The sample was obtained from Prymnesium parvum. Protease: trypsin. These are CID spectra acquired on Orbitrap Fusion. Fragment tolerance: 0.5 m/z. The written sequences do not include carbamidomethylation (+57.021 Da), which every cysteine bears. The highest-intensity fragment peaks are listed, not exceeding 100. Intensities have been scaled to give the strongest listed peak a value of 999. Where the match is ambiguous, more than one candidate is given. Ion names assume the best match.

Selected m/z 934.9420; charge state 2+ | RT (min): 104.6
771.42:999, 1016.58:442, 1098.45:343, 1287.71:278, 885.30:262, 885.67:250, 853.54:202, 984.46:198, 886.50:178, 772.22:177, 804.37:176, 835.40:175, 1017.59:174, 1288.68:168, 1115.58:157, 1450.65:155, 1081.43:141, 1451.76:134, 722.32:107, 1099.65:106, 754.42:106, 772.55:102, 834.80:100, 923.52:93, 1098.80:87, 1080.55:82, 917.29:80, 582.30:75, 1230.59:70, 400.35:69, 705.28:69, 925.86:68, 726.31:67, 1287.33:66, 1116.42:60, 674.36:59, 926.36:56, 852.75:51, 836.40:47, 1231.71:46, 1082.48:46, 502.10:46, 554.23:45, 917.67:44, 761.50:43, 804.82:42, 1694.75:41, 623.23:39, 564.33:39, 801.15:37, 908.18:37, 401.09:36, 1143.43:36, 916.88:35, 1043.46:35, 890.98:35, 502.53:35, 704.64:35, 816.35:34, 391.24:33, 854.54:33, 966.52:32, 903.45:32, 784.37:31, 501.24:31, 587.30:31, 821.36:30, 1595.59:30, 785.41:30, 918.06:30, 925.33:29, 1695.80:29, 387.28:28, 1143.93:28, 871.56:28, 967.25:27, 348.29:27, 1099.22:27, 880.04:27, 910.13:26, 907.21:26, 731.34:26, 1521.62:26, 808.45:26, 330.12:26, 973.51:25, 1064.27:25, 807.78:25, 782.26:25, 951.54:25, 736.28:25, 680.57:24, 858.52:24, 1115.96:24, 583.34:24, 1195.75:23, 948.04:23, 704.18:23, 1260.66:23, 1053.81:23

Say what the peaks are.
330.12 = b(3)-H2O, 348.29 = b(3), 387.28 = y(3), 391.24 = a(4), 502.53 = y(4), 564.33 = b(5)-H2O, 582.30 = b(5), 583.34 = b(5) iso1, 674.36 = y(6), 736.28 = b(7)-H2O, 754.42 = b(7), 771.42 = y(7), 834.80 = y(15)²⁺, 853.54 = b(8), 854.54 = b(8) iso1, 885.30 = y(8), 966.52 = b(9)-H2O, 984.46 = b(9), 1016.58 = y(9), 1017.59 = y(9) iso1, 1080.55 = b(10)-H2O, 1081.43 = b(10)-NH3, 1082.48 = b(10)-NH3 iso1, 1098.45 = b(10), 1115.58 = y(10), 1195.75 = b(11), 1230.59 = y(11), 1231.71 = y(11) iso1, 1287.71 = y(12), 1288.68 = y(12) iso1, 1450.65 = y(13), 1451.76 = y(13) iso1, 1521.62 = y(14), 1694.75 = b(16), 1695.80 = b(16) iso1

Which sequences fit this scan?
LSFAYGDVMNPGDDLVR (very strong, 99%)

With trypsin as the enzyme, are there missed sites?
None present.

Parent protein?
Myosin motor domain-containing protein (AB1Y20_010655, A0AB34IPD0), residues 59 to 75.